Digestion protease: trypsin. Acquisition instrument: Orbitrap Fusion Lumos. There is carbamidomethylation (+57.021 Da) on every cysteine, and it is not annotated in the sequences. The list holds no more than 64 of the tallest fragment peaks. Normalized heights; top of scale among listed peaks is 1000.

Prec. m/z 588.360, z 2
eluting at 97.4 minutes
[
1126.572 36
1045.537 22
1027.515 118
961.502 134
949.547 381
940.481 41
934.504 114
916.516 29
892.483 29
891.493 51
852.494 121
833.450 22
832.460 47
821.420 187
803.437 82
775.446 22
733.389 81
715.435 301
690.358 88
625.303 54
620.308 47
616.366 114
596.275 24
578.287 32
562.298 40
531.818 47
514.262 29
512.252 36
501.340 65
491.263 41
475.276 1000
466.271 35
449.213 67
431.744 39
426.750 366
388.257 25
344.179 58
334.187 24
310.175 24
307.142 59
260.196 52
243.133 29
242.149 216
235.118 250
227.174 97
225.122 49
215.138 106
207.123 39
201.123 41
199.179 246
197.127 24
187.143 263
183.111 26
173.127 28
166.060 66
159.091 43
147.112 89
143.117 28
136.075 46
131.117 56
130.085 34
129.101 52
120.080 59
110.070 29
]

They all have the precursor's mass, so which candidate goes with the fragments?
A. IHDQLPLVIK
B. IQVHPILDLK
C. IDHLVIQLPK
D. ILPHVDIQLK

Candidate D: ILPHVDIQLK. Matching b and y ions: 4 for A, 5 for B, 2 for C and 13 for D.

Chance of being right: 0.99
Peak annotations: y1 at 147.112 | y2 at 260.196 | y3 at 388.257 | y4 at 501.340 | y5 at 616.366 | y6 at 715.435 | y7 at 852.494 | y7++ at 426.750 | y8 at 949.547 | y8++ at 475.276 | y9++ at 531.818 | b2 at 227.174 | b8 at 916.516 | y1-H2O at 129.101 | y1-NH3 at 130.085 | y8-H2O++ at 466.271 | a2 at 199.179 | PH-CO internal at 207.123 | PH internal at 235.118 | IQ internal at 242.149 | PHV internal at 334.187 | PHVD internal at 449.213 | PHVDI internal at 562.298 | PHVDIQ internal at 690.358 | immonium H at 110.070